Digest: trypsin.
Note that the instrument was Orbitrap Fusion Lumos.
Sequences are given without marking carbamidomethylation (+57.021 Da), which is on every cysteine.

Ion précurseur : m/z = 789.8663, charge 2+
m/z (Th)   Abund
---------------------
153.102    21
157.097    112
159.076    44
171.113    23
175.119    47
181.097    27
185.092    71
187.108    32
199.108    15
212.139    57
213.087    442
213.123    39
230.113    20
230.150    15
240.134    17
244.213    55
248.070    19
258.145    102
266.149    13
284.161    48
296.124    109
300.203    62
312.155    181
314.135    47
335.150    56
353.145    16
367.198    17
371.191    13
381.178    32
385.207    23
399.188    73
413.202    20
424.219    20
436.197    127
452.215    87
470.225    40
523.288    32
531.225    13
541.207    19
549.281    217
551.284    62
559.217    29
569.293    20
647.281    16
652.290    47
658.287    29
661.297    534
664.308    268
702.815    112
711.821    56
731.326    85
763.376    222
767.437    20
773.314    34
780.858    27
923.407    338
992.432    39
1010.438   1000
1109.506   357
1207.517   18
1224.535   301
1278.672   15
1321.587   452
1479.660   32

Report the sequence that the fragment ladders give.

The precursor is at m/z 789.8663, its charge is 2+, and its neutral mass is 1577.718 Da.

y fragments, read from the C-terminus, starting with one water and one proton (19.018):
y1 175.119: +156.101 = R
y2 335.150: +160.031 = C(+57.02)
y3 436.197: +101.047 = T
y4 549.281: +113.084 = L/I
y5 664.308: +115.027 = D
y6 763.376: +99.068 = V
y7 923.407: +160.031 = C(+57.02)
y8 1010.438: +87.031 = S
y9 1109.506: +99.068 = V
y10 1224.535: +115.029 = D
y11 1321.587: +97.052 = P
y13 1479.660: +158.073 = a mass that would fit A + S, or G + T
Spacing between the final y ion and MH+: 99.07 = V

b ions in order from the N-terminus, measured from a proton (1.007):
b? 157.097: +156.090 = a mass that would fit R, or G + V
b? 258.145: +101.048 = T
b? 470.225: +212.080 = a mass that would fit D + P
b? 569.293: +99.068 = V

From b 157.097, y 1479.660 and the neutral mass: 57.02 = G

We match the spectrum to VGTPDVSCVDLTCR, calculated mass 1577.718 Da. Telling L from I takes more than these masses.

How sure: confident, 99%
Labelled peaks: 1010.438: y8, 661.297: y11(2+), 1321.587: y11, 213.087: int. PD, 1109.506: y9, 923.407: y7, 1224.535: y10, 664.308: y5, 763.376: y6, 549.281: y4, 312.155: int. PDV, 436.197: y3, 157.097: b2, 702.815: y12-18(2+), 296.124: int. TPD-18, 258.145: b3, 452.215: b5-18, 731.326: y13-18(2+), 399.188: int. PDVS, 185.092: int. PD-28, 551.284: b6-18, 335.150: y2, 711.821: y12(2+), 314.135: int. TPD, 175.119: y1, 652.290: y11-18(2+), 159.076: int. GT, 470.225: b5, 992.432: y8-18, 1479.660: y13, 187.108: int. VS, 559.217: int. PDVSC, 658.287: int. PDVSCV, 181.097: int. TP-18, 780.858: parent-18(2+), 171.113: int. TP-28, 413.202: int. TPDV, 569.293: b6, 248.070: int. SC, 1207.517: y10-17, 240.134: b3-18, 647.281: y5-17, 199.108: int. TP, 230.150: a3